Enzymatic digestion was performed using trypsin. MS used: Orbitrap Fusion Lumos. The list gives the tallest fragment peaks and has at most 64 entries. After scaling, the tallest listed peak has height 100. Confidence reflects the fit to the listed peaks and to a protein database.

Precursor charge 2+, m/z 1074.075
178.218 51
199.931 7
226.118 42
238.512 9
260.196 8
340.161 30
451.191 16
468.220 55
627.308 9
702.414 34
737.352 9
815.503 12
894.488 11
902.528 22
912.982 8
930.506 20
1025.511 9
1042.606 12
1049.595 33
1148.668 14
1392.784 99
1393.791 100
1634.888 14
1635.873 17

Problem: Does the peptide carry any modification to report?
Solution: The answer is no.

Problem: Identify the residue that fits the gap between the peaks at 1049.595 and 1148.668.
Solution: That is a gap of 99.073, so it matches valine (V) (residue mass 99.068).

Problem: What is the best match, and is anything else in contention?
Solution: SSLPQNQPFVFSLGTGQVIK (almost certain, 99%)

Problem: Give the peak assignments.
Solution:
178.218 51 n/a
199.931 7 n/a
226.118 42 internal PQ
238.512 9 n/a
260.196 8 y2
340.161 30 internal PQN
451.191 16 n/a
468.220 55 internal PQNQ
627.308 9 b6
702.414 34 y7
737.352 9 b7-H2O
815.503 12 y8
894.488 11 n/a
902.528 22 y9
912.982 8 n/a
930.506 20 y17++
1025.511 9 n/a
1042.606 12 n/a
1049.595 33 y10
1148.668 14 y11
1392.784 99 y13
1393.791 100 y13 iso1
1634.888 14 y15
1635.873 17 n/a

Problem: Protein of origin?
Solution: Peptidyl-prolyl cis-trans isomerase FKBP2 (FKBP2, P26885), residues 68 to 87.

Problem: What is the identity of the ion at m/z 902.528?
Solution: The ion y9 gives the peak at m/z 902.528; it corresponds to the last 9 residues (SLGTGQVIK), charge 1+.